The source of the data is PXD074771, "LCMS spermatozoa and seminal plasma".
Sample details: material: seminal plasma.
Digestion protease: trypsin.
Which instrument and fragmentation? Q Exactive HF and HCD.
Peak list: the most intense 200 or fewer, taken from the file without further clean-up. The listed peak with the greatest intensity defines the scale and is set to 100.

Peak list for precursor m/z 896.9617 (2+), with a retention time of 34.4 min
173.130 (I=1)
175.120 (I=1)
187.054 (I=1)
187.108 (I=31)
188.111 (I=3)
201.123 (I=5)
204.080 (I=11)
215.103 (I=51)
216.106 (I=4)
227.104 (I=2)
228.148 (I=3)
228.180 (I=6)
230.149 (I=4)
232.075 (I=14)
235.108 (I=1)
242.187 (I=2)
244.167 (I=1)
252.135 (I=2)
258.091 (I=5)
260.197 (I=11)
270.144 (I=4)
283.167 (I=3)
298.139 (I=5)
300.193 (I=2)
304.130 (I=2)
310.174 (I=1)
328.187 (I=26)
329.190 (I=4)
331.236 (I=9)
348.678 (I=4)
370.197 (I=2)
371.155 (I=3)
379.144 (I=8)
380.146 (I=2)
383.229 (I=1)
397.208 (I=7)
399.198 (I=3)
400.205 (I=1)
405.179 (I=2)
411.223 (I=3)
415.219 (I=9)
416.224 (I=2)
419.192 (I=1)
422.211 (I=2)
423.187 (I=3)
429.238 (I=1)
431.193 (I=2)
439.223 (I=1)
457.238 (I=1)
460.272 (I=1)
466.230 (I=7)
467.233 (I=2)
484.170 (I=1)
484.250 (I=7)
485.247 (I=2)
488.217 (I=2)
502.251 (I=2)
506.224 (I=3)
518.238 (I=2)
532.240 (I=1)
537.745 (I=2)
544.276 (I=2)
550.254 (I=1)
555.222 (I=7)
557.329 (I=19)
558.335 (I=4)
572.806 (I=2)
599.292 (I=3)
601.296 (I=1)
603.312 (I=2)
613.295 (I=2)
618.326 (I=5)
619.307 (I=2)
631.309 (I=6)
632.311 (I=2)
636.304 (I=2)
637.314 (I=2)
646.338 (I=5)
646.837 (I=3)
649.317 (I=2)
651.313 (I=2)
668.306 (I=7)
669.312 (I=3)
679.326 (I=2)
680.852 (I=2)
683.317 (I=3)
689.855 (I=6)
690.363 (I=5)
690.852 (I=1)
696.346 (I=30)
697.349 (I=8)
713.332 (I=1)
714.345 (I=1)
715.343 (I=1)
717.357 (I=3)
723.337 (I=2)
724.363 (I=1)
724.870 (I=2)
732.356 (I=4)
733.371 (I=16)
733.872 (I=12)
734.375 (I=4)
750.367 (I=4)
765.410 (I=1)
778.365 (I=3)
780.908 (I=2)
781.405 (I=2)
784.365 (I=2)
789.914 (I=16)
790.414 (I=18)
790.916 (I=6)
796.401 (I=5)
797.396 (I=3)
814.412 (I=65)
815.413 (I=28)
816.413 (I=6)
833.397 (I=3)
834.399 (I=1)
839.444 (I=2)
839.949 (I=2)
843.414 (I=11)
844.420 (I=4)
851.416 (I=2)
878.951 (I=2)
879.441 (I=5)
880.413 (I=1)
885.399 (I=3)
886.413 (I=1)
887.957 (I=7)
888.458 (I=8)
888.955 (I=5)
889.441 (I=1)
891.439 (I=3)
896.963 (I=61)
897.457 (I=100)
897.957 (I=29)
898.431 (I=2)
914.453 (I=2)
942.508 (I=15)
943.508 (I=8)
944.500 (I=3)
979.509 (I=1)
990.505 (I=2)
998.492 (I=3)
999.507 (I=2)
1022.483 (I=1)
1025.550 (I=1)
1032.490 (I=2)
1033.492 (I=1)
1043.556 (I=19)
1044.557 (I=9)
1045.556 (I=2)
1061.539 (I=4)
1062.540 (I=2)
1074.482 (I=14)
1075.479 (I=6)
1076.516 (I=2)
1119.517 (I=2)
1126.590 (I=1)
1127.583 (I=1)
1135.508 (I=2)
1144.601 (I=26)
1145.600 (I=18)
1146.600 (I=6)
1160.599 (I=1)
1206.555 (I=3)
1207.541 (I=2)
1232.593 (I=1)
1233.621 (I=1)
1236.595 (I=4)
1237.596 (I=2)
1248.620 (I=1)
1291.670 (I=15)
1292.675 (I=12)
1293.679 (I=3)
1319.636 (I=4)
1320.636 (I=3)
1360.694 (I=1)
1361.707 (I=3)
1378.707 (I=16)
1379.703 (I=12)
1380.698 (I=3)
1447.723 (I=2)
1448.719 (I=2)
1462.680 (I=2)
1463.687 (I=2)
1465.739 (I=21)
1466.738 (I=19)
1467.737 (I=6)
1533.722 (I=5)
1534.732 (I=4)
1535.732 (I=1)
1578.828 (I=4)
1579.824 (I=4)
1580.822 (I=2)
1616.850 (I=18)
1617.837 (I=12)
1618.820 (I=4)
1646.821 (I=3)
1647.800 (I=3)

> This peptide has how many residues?
16 residues in total.

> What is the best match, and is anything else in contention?
DVLSSFTTKPC[Carbamidomethyl]PEAIK (prob. 0.99)

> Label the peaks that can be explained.
m/z 260.197: y2+
m/z 331.236: y3+
m/z 460.272: y4+
m/z 557.329: y5+
m/z 717.357: y6+
m/z 814.412: y7+
m/z 942.508: y8+
m/z 1043.556: y9+
m/z 1144.601: y10+
m/z 572.806: y10++
m/z 1291.670: y11+
m/z 646.338: y11++
m/z 1378.707: y12+
m/z 689.855: y12++
m/z 1465.739: y13+
m/z 733.371: y13++
m/z 1578.828: y14+
m/z 789.914: y14++
m/z 839.444: y15++
m/z 215.103: b2+
m/z 328.187: b3+
m/z 415.219: b4+
m/z 502.251: b5+
m/z 649.317: b6+
m/z 750.367: b7+
m/z 851.416: b8+
m/z 979.509: b9+
m/z 1236.595: b11+
m/z 1462.680: b13+
m/z 1533.722: b14+
m/z 1646.821: b15+
m/z 242.187: y2-H2O+
m/z 796.401: y7-H2O+
m/z 1025.550: y9-H2O+
m/z 1126.590: y10-H2O+
m/z 1360.694: y12-H2O+
m/z 680.852: y12-H2O++
m/z 1447.723: y13-H2O+
m/z 724.363: y13-H2O++
m/z 780.908: y14-H2O++
m/z 310.174: b3-H2O+
m/z 397.208: b4-H2O+
m/z 631.309: b6-H2O+
m/z 732.356: b7-H2O+
m/z 833.397: b8-H2O+
m/z 723.337: b13-NH3++
m/z 187.108: a2+
m/z 300.193: a3+
m/z 1618.820: a15+
m/z 887.957: precursor-H2O++
m/z 896.963: precursor++
m/z 173.130: int(LS-CO)
m/z 201.123: int(LS)
m/z 227.104: int(PE)
m/z 230.149: int(TK)
m/z 235.108: int(SF)
m/z 258.091: int(PC[Carbamidomethyl])
m/z 298.139: int(PEA)
m/z 411.223: int(PEAI)
m/z 423.187: int(SSFT)
m/z 555.222: int(PC[Carbamidomethyl]PEA)
m/z 668.306: int(PC[Carbamidomethyl]PEAI)
m/z 188.111: a2+ M+1
m/z 216.106: b2+ M+1
m/z 329.190: b3+ M+1
m/z 416.224: b4+ M+1
m/z 558.335: y5+ M+1
m/z 632.311: b6-H2O+ M+1
m/z 646.837: y11++ M+1
m/z 669.312: int(PC[Carbamidomethyl]PEAI) M+1
m/z 690.363: y12++ M+1
m/z 724.870: y13-H2O++ M+1
m/z 733.872: y13++ M+1
m/z 734.375: y13++ M+2
m/z 781.405: y14-H2O++ M+1
m/z 790.414: y14++ M+1
m/z 790.916: y14++ M+2
m/z 815.413: y7+ M+1
m/z 816.413: y7+ M+2
m/z 834.399: b8-H2O+ M+1
m/z 839.949: y15++ M+1
m/z 888.458: precursor-H2O++ M+1
m/z 888.955: precursor-H2O++ M+2
m/z 897.457: precursor++ M+1
m/z 897.957: precursor++ M+2
m/z 943.508: y8+ M+1
m/z 1044.557: y9+ M+1
m/z 1045.556: y9+ M+2
m/z 1127.583: y10-H2O+ M+1
m/z 1145.600: y10+ M+1
m/z 1146.600: y10+ M+2
m/z 1237.596: b11+ M+1
m/z 1292.675: y11+ M+1
m/z 1293.679: y11+ M+2
m/z 1379.703: y12+ M+1
m/z 1380.698: y12+ M+2
m/z 1448.719: y13-H2O+ M+1
m/z 1463.687: b13+ M+1
m/z 1466.738: y13+ M+1
m/z 1467.737: y13+ M+2
m/z 1534.732: b14+ M+1
m/z 1535.732: b14+ M+2
m/z 1579.824: y14+ M+1
m/z 1580.822: y14+ M+2

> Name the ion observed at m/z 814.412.
m/z: 814.412 | Ion: y7+ | Description: the last 7 residues (PCPEAIK), charge 1+

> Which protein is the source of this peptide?
Tetraspanin (CD9, A0A9L0RYK0), residues 214 to 229.

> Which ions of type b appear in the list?
b2, b3, b4, b5, b6, b7, b8, b9, b11, b13, b14 and b15.